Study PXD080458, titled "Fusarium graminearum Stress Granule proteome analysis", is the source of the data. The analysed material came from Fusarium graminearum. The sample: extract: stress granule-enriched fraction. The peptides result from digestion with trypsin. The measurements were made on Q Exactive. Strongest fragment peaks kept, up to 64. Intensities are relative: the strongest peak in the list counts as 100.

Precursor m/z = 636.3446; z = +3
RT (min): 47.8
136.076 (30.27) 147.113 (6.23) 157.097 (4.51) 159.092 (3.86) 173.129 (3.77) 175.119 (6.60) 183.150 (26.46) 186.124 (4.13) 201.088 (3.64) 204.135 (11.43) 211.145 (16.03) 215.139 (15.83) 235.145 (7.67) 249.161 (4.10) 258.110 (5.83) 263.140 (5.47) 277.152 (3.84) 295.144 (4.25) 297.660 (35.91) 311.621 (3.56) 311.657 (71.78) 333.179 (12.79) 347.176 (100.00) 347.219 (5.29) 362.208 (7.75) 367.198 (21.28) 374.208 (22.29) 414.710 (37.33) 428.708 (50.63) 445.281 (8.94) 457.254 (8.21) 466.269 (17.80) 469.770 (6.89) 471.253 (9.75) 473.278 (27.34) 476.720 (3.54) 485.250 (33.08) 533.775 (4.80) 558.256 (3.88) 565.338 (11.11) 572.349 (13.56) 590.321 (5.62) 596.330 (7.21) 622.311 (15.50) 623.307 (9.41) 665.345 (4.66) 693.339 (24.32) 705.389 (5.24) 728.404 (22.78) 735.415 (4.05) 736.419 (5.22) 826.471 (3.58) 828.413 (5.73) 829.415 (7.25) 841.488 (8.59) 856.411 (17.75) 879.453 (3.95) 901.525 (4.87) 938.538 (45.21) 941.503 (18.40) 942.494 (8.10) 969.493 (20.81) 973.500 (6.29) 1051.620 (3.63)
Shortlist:
#1 DRNVHAYIPIYVVYGK	99%
PTMs: none
Formula: C90H135N23O23
Monoisotopic mass: 1906.0101 Da
Explained intensity: 74%
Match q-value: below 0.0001
Precursor neutral mass: 1906.012 Da
Residues whose order the peaks leave open: D1-V4
Fragment ions:
  347.176 b6^2
  311.657 b5^2
  428.708 b7^2
  938.538 y8
  485.250 b4
  136.076 immonium Y
  473.278 internal-PIYV
  183.150 internal-IP-CO
  693.339 b6
  728.404 y6
  374.208 internal-YIP
  367.198 y3
  969.493 b8
  941.503 a8
  466.269 y4
  856.411 b7
  211.145 internal-IP
  622.311 b5
  572.349 internal-PIYVV
  204.135 y2
  565.338 y5
  841.488 y7
  457.254 a4
  362.208 internal-YVV
  235.145 internal-YV-CO
  469.770 y8^2
  147.113 y1
  828.413 a7
  590.321 b10^2
  263.140 internal-YV
  533.775 b9^2
  186.124 y2-H2O
  735.415 internal-PIYVVY
  1051.620 y9